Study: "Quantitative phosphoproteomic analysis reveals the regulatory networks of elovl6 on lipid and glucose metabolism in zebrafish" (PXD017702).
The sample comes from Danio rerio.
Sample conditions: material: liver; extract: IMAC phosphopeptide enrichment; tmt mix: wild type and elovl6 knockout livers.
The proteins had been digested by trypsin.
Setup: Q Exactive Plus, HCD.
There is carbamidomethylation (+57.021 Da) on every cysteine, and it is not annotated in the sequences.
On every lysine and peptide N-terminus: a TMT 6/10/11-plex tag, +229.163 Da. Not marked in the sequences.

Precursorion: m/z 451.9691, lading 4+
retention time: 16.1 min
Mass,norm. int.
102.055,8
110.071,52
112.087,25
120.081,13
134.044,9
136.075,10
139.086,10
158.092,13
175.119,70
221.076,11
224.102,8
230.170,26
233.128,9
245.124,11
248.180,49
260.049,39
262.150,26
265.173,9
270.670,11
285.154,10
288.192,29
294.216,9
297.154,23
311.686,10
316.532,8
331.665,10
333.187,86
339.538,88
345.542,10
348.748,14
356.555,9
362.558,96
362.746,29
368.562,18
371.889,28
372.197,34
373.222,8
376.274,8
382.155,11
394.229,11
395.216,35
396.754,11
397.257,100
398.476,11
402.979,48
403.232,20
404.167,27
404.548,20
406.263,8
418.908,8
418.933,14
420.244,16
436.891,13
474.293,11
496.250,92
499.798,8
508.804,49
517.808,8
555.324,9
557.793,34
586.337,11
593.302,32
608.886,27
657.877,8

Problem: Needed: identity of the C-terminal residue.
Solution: Residue: arginine (R).

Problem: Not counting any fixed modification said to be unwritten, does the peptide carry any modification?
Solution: Yes: phosphorylation on S3 and phosphorylation on S6.

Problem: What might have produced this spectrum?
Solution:
1. KHS(ph)PGS(ph)PYASR | confident

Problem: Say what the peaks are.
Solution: [(397.257, "b3-H3PO4++"), (496.250, "y4+"), (333.187, "y3+"), (175.119, "y1+"), (110.071, "immonium H"), (557.793, "b6-H3PO4++"), (593.302, "y5+"), (362.746, "b2++"), (230.170, "cleaved tag"), (262.150, "y2+"), (112.087, "immonium R-NH3"), (297.154, "y5++"), (158.092, "y1-NH3+"), (474.293, "b5-H3PO4++"), (245.124, "y2-NH3+"), (136.075, "immonium Y"), (331.665, "y6-H3PO4++"), (294.216, "b1++")]

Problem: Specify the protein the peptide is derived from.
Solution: Cyclin-dependent kinase 12 (cdk12, F1R6Y1), residues 336 to 346.

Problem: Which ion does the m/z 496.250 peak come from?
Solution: The ion y4+ accounts for m/z 496.250: the last 4 residues (YASR), charge 1+.

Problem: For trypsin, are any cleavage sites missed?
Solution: 1 skipped, after K1.